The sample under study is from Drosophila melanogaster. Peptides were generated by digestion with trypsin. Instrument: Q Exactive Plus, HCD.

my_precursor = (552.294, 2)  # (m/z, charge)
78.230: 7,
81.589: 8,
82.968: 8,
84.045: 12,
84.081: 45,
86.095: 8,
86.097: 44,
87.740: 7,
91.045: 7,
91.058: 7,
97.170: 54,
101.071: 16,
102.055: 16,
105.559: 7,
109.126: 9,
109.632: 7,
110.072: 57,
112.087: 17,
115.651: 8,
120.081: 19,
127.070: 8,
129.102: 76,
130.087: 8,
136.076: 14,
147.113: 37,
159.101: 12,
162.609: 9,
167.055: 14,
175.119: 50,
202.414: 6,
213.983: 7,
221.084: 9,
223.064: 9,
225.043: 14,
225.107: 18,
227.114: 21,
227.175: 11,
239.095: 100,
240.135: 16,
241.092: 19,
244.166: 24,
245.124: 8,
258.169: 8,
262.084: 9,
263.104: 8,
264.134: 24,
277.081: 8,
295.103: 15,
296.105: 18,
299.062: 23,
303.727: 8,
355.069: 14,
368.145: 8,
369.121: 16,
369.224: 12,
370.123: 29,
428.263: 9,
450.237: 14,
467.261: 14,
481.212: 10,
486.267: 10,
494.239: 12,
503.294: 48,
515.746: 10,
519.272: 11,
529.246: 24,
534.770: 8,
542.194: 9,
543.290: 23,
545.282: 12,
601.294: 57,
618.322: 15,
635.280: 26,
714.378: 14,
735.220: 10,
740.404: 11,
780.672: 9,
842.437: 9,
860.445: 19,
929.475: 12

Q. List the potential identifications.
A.
* SRIEDLQSR (99%)

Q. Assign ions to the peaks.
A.
imm(E-H2O) 84.045
imm(L/I) 86.097
imm(Q) 101.071
imm(E) 102.055
imm(R-NH3) 112.087
y1 175.119
b2-NH3 227.114
y2-NH3 245.124
b4 486.267
y4 503.294
prec-H2O++ 543.290
b5 601.294
y5 618.322
b6 714.378
b7 842.437
y7 860.445
b8 929.475

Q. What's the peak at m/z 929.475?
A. Assignment for m/z 929.475: b8, i.e. the first 8 residues (SRIEDLQS), charge 1+.